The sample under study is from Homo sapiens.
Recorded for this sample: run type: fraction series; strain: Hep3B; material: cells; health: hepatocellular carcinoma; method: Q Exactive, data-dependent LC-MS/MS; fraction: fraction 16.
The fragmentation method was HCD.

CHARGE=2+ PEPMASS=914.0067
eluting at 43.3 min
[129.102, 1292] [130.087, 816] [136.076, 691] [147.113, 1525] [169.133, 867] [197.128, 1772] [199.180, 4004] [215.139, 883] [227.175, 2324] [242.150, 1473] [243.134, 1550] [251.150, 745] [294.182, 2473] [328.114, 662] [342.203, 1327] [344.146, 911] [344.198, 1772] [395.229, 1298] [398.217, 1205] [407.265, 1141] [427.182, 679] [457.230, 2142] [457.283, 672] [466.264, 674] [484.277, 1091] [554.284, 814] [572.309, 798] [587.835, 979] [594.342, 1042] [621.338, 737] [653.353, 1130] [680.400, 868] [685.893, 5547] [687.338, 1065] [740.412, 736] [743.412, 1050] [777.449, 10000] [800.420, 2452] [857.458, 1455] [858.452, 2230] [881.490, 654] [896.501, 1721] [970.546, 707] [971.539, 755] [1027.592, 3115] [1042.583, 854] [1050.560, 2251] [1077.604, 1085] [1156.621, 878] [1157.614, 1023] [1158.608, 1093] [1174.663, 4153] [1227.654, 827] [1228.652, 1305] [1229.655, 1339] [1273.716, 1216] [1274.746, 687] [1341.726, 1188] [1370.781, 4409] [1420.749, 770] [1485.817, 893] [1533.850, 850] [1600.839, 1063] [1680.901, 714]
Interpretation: LLDDPVFIHPSSVLFK (prob. 0.99)
Error: +0.6 ppm
Share of listed intensity explained: 75%
Bonds covered: 12 of 15
From protein: Probable ATP-dependent RNA helicase DHX37 (DHX37, Q8IY37)
Species: Homo sapiens
Residues whose order the peaks leave open: I8-H9, S11-V13
Peak labels: 129.102 is y1-H2O, 130.087 is y1-NH3, 147.113 is y1, 169.133 is int PV-CO, 197.128 is int PV, 199.180 is a2, 227.175 is b2, 251.150 is int IH, 294.182 is y2, 328.114 is int DDP, 342.203 is b3, 344.146 is int LDD, 344.198 is int PVF, 398.217 is int FIH, 407.265 is y3, 427.182 is int DDPV, 457.230 is b4, 457.283 is int PVFI, 484.277 is int PSSVL, 554.284 is b5, 587.835 is y10++, 594.342 is int PVFIH, 653.353 is b6, 680.400 is y6, 685.893 is y12++, 743.412 is y13++, 777.449 is y7, 800.420 is b7, 857.458 is y15++, 896.501 is y8-H2O, 1027.592 is y9, 1050.560 is b9, 1174.663 is y10, 1273.716 is y11, 1370.781 is y12, 1420.749 is b13, 1485.817 is y13, 1533.850 is b14, 1600.839 is y14, 1680.901 is b15